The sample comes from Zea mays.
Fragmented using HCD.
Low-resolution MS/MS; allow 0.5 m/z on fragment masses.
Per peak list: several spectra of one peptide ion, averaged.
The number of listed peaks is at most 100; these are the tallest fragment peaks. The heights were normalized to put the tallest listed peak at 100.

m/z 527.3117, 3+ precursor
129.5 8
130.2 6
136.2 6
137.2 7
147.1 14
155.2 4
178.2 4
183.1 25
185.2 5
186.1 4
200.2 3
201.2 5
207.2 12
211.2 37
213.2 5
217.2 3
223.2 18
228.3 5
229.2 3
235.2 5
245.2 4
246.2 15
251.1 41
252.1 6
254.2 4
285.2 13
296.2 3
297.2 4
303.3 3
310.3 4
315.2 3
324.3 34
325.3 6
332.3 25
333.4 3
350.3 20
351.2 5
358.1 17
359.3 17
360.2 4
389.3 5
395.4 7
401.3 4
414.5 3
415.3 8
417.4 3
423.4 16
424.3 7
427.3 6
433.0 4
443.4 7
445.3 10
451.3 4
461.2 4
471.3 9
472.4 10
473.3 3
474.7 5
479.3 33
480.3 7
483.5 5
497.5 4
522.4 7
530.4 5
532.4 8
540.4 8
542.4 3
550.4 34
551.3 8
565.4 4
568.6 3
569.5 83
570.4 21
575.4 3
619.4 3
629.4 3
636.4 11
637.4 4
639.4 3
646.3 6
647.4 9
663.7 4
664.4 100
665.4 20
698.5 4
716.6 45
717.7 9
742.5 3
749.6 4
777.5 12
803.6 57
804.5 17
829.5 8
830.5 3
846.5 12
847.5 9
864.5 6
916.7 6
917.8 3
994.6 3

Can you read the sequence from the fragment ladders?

Precursor at m/z 527.3117 and 3+, hence neutral mass 1578.913 Da.

Reading the y ions from the C-terminus, with water plus a proton (19.018) as the start:
y1 147.1: +128.1 = K/Q
y2 246.2: +99.1 = V
y3 359.3: +113.1 = L/I
y4 472.4: +113.1 = L/I
y5 569.5: +97.1 = P
y6 716.6: +147.1 = F
y7 803.6: +87.0 = S
y8 916.7: +113.1 = L/I
From: last y ion; to: whole peptide (MH+); difference: 663.2 = residues left unassigned

From a start of one proton (1.007), the b ions read from the N-terminal end:
b2 251.1: +250.1 = a gap (could be C + F, or C + M(+15.99), or H + L/I, or S + Y, in either order)
b3 350.3: +99.2 = V
b4 479.3: +129.0 = E
b5 550.4: +71.1 = A
b6 664.4: +114.0 = N
b7 777.5: +113.1 = L/I
b8 864.5: +87.0 = S

Together the steps give {250.1}VEANLSFPLLV(K/Q), with each open stretch written as its mass. I and L are not distinguished.

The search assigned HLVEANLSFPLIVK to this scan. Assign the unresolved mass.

Gap 250.1 -> HL (250.143)
The peptide's calculated mass is 1578.913 Da.

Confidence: 99%
Interpreted peaks:
- b6, 664.4
- y5, 569.5
- y7, 803.6
- y6, 716.6
- b2, 251.1
- b5, 550.4
- b4, 479.3
- b3-H2O, 332.3
- y5 M+1, 570.4
- b3, 350.3
- a2, 223.2
- y3, 359.3
- y7 M+1, 804.5
- y2, 246.2
- y1, 147.1
- y5++, 285.2
- b7, 777.5
- b8-H2O, 846.5
- a6, 636.4
- y4, 472.4
- b6-NH3, 647.4
- b5-H2O, 532.4
- b4 M+1, 480.3
- y8, 916.7
- b8, 864.5
- b3 M+1, 351.2
- b7++, 389.3
- y6-H2O, 698.5
- y3 M+1, 360.2
- y8 M+1, 917.8
- y4 M+1, 473.3